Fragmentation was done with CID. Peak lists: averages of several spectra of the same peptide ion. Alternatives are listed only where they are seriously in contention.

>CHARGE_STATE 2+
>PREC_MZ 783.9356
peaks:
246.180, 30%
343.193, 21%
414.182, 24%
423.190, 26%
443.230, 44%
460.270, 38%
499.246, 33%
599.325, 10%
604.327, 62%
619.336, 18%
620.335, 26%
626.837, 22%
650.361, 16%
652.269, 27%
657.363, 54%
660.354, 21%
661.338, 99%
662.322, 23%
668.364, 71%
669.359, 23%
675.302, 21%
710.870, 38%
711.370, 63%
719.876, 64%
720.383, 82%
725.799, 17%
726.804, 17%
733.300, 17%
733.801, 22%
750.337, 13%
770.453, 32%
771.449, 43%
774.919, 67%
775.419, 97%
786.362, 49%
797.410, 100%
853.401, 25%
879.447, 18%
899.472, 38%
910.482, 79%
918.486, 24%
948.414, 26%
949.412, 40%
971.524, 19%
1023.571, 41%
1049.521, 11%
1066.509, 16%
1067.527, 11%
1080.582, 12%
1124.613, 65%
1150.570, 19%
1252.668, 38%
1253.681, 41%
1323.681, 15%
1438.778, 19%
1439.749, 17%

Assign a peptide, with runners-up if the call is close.
KWQTLIEAHVDVK (0.99)

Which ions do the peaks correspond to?
y2+ 246.180
y4+ 460.270
y6+ 668.364
y7+ 797.410
y8+ 910.482
y9+ 1023.571
y10+ 1124.613
y11+ 1252.668
y11++ 626.837
y12++ 719.876
b3+ 443.230
b5+ 657.363
b6+ 770.453
b7+ 899.472
b11++ 661.338
b12++ 710.870
y3-H2O+ 343.193
y6-H2O+ 650.361
y12-NH3++ 711.370
parent-H2O++ 774.919
parent-NH3++ 775.419
AHVD internal 423.190
y6+ isotope 669.359
y12++ isotope 720.383
y11+ isotope 1253.681

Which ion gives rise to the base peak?
m/z 797.410 is y7+: the last 7 residues (EAHVDVK), charge 1+.